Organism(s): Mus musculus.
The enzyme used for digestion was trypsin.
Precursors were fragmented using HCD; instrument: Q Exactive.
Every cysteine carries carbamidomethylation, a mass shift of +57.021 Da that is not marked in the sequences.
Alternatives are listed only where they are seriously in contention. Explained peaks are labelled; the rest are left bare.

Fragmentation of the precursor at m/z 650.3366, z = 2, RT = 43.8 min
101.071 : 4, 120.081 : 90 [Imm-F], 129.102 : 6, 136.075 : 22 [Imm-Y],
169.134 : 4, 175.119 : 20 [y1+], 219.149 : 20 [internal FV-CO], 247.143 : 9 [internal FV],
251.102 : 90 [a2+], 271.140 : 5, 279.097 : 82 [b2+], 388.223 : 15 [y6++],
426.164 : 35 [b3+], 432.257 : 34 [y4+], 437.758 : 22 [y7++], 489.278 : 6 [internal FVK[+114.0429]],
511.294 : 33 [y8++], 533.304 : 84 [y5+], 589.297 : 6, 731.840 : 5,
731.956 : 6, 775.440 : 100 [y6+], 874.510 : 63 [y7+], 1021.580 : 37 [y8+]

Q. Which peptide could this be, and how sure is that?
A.
1) DYFVK[+114.0429]TGSIR | 0.99

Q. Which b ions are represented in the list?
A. b2 and b3.

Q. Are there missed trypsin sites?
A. It has none.

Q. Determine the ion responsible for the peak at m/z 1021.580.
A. That's y8+ at m/z 1021.580, in other words the last 8 residues (FVKTGSIR), charge 1+.